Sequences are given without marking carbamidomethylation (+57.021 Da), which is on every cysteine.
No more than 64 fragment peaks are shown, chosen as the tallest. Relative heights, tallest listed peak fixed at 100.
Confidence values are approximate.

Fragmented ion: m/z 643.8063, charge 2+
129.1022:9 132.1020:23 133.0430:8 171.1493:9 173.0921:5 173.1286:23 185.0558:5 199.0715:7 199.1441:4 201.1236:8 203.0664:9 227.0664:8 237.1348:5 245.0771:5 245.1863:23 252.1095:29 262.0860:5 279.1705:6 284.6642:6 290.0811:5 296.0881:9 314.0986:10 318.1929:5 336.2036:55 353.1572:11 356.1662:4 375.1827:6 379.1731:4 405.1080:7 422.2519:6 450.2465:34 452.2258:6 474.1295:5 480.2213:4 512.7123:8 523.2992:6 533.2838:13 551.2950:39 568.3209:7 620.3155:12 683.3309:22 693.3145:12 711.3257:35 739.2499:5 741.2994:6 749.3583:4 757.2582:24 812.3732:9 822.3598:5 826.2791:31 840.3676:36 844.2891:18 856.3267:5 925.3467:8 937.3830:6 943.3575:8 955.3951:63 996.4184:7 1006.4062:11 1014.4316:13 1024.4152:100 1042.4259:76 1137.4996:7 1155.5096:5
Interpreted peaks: 132.10 = y1; 245.19 = y2; 199.14 = b2; 336.20 = b3; 450.25 = b4; 551.30 = b5; 711.33 = b6; 356.17 = b6 2+; 840.37 = b7; 955.40 = b8; 1042.43 = b9; 1155.51 = b10; 318.19 = b3-H2O; 533.28 = b5-H2O; 693.31 = b6-H2O; 822.36 = b7-H2O; 937.38 = b8-H2O; 1024.42 = b9-H2O; 512.71 = b9-H2O 2+; 1137.50 = b10-H2O; 171.15 = a2; 422.25 = a4; 523.30 = a5; 683.33 = a6; 812.37 = a7; 1014.43 = a9; 173.13 = internal SL-CO; 185.06 = internal DS-H2O; 201.12 = internal SL; 203.07 = internal DS; 227.07 = internal ED-H2O; 237.13 = internal VH; 245.08 = internal ED; 252.11 = internal HN; 262.09 = internal TC; 290.08 = internal CE; 353.16 = internal HNT; 405.11 = internal CED; 452.23 = internal VHNT; 133.04 = Imm-C(cam)
Interpretation: VVHNTCEDSLL, very high
Formula: C53H87N15O20S; Calculated monoisotopic mass: 1285.5973 Da; Error: +0.6 ppm; Share of listed intensity explained: 77%; Bond coverage: 9 of 10; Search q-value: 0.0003; From protein: Inositol-3-phosphate synthase (inos-1, G5ED01); Taxon: Caenorhabditis elegans

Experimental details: In terms of species, the sample is from Caenorhabditis elegans. Sample details: strain: syp-4::ha(ie29); gfp::cosa-1(meIs8); genotype: HA-tagged SYP-4, GFP-tagged COSA-1; material: meiotic nuclei from germline; time: young adult (48 hours after L1); medium: peptone-enriched nematode growth medium with E. coli OP50; treatment: bait: anti-HA antibody (SYP-4::HA); extract: anti-HA immunoprecipitation, in-gel digestion. The sample was digested using chymotrypsin.